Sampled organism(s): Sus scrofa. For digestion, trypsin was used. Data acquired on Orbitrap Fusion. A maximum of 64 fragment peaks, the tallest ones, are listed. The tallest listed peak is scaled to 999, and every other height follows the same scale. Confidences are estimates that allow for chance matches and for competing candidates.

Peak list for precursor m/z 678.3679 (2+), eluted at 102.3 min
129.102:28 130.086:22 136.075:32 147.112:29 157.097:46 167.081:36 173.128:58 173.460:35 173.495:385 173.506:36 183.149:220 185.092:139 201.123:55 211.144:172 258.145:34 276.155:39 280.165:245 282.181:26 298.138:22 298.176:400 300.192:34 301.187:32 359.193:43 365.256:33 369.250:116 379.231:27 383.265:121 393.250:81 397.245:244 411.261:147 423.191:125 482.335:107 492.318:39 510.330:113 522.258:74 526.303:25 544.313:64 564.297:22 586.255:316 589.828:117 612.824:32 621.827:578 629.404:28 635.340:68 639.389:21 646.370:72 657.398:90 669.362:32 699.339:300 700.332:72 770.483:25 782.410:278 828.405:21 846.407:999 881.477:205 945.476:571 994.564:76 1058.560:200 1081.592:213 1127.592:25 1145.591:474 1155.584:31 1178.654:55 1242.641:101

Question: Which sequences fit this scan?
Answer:
  LPSLVFLYM(ox)EK [0.99]

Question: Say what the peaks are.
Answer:
  129.102 y1-H2O
  130.086 y1-NH3
  136.075 immonium Y
  147.112 y1
  157.097 internal PS-CO
  167.081 internal PS-H2O
  173.128 internal SL-CO
  183.149 a2
  185.092 internal PS
  201.123 internal SL
  211.144 b2
  258.145 y2-H2O
  276.155 y2
  280.165 b3-H2O
  282.181 internal SLV-H2O
  298.176 b3
  300.192 internal SLV
  359.193 y3-CH4SO
  383.265 a4
  393.250 b4-H2O
  397.245 internal PSLV
  411.261 b4
  423.191 y3
  482.335 a5
  492.318 b5-H2O
  510.330 b5
  522.258 y4-CH4SO
  544.313 internal PSLVF
  564.297 y9-H2O++
  586.255 y4
  589.828 y10-CH4SO++
  612.824 y10-H2O++
  621.827 y10++
  629.404 a6
  635.340 y5-CH4SO
  639.389 b6-H2O
  646.370 parent-CH4SO++
  657.398 b6
  669.362 parent-H2O++
  699.339 y5
  770.483 b7
  782.410 y6-CH4SO
  828.405 y6-H2O
  846.407 y6
  881.477 y7-CH4SO
  945.476 y7
  994.564 y8-CH4SO
  1058.560 y8
  1081.592 y9-CH4SO
  1145.591 y9
  1178.654 y10-CH4SO
  1242.641 y10

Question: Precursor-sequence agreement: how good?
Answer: The calculated value is m/z 678.3676, and the resulting error is +0.4 ppm.

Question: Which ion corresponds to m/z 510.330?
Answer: The peak at m/z 510.330 is b5: the first 5 residues (LPSLV), charge 1+.

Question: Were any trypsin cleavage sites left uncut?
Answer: None.